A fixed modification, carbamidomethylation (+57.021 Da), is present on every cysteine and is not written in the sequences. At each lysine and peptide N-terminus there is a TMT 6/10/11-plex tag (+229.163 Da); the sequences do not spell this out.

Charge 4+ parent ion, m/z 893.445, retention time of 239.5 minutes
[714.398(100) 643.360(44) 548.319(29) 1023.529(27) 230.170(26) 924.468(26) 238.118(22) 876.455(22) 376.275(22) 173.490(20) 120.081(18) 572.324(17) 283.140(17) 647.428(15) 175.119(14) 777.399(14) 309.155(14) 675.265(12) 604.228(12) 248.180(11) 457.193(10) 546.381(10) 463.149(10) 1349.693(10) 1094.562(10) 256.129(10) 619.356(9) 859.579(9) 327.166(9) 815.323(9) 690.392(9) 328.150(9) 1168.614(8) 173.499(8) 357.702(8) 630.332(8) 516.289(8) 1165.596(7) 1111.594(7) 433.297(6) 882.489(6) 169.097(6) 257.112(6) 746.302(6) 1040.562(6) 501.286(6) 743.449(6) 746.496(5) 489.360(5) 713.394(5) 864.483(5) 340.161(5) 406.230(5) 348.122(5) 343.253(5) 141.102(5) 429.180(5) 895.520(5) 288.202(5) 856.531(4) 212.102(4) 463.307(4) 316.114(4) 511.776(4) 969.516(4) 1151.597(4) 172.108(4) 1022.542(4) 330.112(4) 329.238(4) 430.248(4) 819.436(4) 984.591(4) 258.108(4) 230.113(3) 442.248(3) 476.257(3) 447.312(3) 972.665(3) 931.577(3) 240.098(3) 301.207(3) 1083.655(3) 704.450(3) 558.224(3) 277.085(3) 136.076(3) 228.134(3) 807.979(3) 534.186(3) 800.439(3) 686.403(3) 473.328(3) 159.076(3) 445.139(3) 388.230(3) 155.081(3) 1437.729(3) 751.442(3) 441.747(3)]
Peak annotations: 120.08 [imm(F)] | 175.12 [y1] | 212.10 [int(GPG)] | 230.11 [int(ASA)] | 230.17 [tag ion] | 238.12 [int(PAS-H2O)] | 256.13 [int(PAS)] | 283.14 [int(PGQ)] | 301.21 [b1] | 309.16 [int(PTQ-H2O)] | 327.17 [int(PTQ)] | 340.16 [int(GPGQ)] | 388.23 [y3] | 430.25 [b2] | 501.29 [b3] | 516.29 [y5] | 572.32 [b4] | 630.33 [y6] | 643.36 [b5] | 686.40 [a6] | 714.40 [b6] | 777.40 [y7] | 864.48 [b8-H2O] | 882.49 [b8] | 924.47 [y8] | 969.52 [b9] | 1022.54 [b10-H2O] | 1023.53 [y9] | 1040.56 [b10] | 1111.59 [b11] | 1151.60 [y10] | 1168.61 [b12] | 1349.69 [y12]
ID: AEAAAAPASAAGPGQMSFTFASPTQVFFNGANVR [99%]
Calculated mass: 3569.7564 Da
Explained intensity: 51%
Backbone bonds with an ion: 20 of 33
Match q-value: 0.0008
Observed mass: 3569.751 Da
Cleavage: one end was not made by the enzyme
Order taken from the database: P7-A8, P13-S22, P23-T24, G30-A31, N32-V33

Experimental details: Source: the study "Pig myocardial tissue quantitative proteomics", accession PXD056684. The biological material was derived from Sus scrofa domesticus. Experimental condition: strain: Large White; material: myocardial tissue. Protein digestion was performed with trypsin. Fragmentation was carried out by HCD, with Orbitrap Fusion as the instrument.